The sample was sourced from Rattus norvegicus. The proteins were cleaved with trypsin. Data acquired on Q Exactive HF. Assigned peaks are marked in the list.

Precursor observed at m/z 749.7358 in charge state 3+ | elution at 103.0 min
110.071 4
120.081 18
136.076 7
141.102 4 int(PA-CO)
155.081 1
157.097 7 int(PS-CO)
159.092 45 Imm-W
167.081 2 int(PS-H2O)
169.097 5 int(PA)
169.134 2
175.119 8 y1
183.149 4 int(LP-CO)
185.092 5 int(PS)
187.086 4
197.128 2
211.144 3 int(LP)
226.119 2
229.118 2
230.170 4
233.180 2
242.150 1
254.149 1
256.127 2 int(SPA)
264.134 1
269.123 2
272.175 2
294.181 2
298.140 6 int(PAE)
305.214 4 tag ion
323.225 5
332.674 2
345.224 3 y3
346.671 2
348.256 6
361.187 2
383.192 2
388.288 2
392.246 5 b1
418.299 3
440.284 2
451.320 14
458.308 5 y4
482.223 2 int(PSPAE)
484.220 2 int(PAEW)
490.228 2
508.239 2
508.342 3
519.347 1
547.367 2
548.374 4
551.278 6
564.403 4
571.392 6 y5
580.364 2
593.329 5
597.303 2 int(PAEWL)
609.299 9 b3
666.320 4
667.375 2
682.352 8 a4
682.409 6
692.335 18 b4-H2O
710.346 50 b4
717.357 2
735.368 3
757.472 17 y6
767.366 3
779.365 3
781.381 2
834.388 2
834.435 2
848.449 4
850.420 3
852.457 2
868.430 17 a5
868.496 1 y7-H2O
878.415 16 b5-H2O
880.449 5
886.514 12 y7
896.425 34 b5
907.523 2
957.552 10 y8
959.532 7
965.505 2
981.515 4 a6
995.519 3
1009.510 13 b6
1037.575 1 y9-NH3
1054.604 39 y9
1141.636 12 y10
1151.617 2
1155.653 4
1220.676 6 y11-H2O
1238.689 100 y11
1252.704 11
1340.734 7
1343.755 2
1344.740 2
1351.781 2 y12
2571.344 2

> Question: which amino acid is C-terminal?
Arginine, written R.

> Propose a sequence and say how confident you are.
{"[+304.2071]-SC[+57.0215]GTWLPSPAEWLLAVR": 0.99}

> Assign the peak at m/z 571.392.
m/z 571.392 = y5; the last 5 residues (LLAVR), charge 1+.

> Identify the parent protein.
L-aminoadipate-semialdehyde dehydrogenase-phosphopantetheinyl transferase (Aasdhppt, B2RYJ4), residues 22 to 38 (not unique: other genes encoding it, 1).